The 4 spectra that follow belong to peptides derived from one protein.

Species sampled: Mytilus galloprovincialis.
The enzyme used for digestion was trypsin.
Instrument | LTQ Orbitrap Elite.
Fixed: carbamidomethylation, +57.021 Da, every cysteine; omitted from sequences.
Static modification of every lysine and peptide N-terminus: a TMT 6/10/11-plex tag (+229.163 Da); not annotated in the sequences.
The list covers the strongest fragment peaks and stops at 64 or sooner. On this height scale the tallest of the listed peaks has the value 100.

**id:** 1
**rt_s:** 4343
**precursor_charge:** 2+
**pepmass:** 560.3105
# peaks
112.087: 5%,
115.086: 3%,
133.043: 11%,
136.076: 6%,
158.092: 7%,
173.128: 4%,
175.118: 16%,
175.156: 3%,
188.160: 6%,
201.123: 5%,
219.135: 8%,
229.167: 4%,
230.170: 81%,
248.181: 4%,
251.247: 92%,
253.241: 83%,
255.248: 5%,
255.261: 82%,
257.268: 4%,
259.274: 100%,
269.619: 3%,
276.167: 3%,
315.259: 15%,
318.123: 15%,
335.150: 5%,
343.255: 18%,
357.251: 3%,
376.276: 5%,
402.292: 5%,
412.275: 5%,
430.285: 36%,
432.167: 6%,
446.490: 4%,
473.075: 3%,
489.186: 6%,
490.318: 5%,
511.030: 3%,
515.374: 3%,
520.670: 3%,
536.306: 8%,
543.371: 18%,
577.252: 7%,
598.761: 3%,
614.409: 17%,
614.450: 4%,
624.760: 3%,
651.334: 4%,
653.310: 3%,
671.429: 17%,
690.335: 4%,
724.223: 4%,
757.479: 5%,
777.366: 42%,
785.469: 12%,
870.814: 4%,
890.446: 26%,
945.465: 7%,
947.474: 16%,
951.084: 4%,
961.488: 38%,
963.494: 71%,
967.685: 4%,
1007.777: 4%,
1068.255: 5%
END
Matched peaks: 230.170: intact tag; 777.366: y7; 430.285: b2; 343.255: b1; 543.371: b3; 614.409: b4; 671.429: b5; 175.118: y1; 318.123: y2-NH3; 315.259: a1; 785.469: b6; 133.043: Imm-C(cam); 158.092: y1-NH3; 577.252: y5; 489.186: y4-NH3; 432.167: y3-NH3; 757.479: a6; 402.292: a2; 112.087: Imm-R-NH3; 412.275: b2-H2O; 335.150: y2; 690.335: y6; 515.374: a3
Match: LSIAGNCR
Match probability: 99%

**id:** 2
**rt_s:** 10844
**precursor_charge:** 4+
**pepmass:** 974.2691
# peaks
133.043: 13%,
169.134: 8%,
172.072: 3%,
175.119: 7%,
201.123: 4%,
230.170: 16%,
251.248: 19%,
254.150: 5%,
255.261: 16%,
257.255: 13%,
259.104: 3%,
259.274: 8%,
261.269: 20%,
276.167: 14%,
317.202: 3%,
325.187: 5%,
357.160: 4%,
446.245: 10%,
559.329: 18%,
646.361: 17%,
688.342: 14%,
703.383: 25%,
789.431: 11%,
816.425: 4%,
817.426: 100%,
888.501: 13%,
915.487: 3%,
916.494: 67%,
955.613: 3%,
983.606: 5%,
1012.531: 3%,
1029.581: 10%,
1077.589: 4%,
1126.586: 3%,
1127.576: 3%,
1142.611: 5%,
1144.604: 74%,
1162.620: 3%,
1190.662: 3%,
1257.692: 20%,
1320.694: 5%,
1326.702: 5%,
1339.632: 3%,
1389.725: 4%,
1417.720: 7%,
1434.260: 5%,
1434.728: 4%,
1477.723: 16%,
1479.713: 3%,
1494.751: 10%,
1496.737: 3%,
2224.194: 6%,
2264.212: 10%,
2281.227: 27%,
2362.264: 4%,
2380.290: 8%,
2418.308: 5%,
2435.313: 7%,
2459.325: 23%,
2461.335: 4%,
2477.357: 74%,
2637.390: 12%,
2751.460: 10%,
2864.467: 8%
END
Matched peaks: 817.426: b6; 1144.604: b9; 2477.357: y20; 916.494: b7; 2281.227: y18; 703.383: b5; 2459.325: y20-H2O; 1257.692: b10; 559.329: b3; 646.361: b4; 230.170: intact tag; 1477.723: y12-NH3; 276.167: y2; 688.342: y5; 888.501: a7; 133.043: Imm-C(cam); 2637.390: y21; 789.431: a6; 1029.581: b8; 1494.751: y12; 446.245: b2; 2264.212: y18-NH3; 2380.290: y19; 1417.720: b11; 175.119: y1; 2224.194: y17; 254.150: internal PVG; 325.187: internal PVGA; 1389.725: a11; 201.123: internal LS; 357.160: internal CPV; 1127.576: b9-NH3; 1190.662: y19++; 317.202: b1; 259.104: internal SGN; 915.487: y7; 1126.586: b9-H2O; 172.072: internal GN
Match: SELSGNVIDLCPVGALTSKPYAFTARPWETR
Match probability: 99%

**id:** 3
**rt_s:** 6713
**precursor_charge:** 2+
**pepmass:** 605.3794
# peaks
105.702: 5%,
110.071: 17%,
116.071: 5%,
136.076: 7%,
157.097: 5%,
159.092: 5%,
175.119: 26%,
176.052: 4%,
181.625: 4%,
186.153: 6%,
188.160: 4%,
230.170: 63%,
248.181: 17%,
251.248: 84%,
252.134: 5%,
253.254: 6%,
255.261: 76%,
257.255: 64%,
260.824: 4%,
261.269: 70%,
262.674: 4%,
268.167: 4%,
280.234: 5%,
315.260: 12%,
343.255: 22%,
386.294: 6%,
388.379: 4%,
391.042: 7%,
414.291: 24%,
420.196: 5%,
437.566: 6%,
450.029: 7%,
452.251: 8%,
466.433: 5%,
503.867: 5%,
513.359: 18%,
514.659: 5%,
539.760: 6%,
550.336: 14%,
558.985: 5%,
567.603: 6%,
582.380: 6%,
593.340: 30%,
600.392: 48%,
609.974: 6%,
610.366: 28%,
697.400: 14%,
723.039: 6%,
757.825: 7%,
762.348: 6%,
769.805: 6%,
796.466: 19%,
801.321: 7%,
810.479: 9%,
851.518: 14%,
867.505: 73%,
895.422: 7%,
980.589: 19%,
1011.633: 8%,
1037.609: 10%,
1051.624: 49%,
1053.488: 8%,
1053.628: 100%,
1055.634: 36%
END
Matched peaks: 867.505: y9; 230.170: intact tag; 600.392: b4; 593.340: y6-NH3; 610.366: y6; 175.119: y1; 414.291: b2; 343.255: b1; 796.466: y8; 513.359: b3; 851.518: b7; 697.400: y7; 315.260: a1; 386.294: a2; 582.380: b4-H2O; 252.134: internal PPG; 268.167: internal PGL
Match: LAVSPPGLAR
Match probability: 99%

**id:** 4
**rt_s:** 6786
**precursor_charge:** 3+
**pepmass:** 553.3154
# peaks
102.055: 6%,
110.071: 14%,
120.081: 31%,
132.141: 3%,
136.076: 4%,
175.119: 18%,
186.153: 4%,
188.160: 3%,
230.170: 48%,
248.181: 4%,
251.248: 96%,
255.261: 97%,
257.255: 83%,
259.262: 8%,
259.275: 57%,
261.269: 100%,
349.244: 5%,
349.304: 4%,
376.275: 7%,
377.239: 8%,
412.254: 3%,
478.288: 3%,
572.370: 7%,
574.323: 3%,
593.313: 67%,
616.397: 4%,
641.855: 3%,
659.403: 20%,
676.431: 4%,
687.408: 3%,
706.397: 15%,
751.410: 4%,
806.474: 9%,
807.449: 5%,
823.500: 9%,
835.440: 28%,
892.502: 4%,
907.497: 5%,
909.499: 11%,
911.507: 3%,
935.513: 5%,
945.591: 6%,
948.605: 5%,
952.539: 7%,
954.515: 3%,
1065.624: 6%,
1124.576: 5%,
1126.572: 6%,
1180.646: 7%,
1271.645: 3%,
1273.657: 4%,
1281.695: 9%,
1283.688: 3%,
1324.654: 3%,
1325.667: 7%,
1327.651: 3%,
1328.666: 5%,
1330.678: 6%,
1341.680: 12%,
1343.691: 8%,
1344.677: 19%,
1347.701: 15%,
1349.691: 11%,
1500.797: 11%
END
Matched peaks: 593.313: b3; 230.170: intact tag; 120.081: Imm-F; 835.440: b5; 659.403: y4-NH3; 175.119: y1; 706.397: b4; 1281.695: y9; 806.474: y5-NH3; 823.500: y5; 377.239: b1; 952.539: y6; 572.370: y3-NH3; 1180.646: y8; 1065.624: y7; 1126.572: b8; 102.055: Imm-E; 935.513: y6-NH3; 807.449: a5; 349.244: a1; 676.431: y4; 478.288: b2; 412.254: y5++
Match: FTDIEFSGKR
Match probability: 99%

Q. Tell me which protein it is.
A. NADH-ubiquinone oxidoreductase 75 kDa subunit, mitochondrial (MGAL_10B061494, A0A8B6H6W6).

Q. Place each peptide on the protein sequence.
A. LSIAGNCR (105-112), FTDIEFSGKR (243-252), SELSGNVIDLCPVGALTSKPYAFTARPWETR (310-340), LAVSPPGLAR (702-711).

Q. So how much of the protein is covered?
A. They account for 59 of the protein's 816 residues (7%).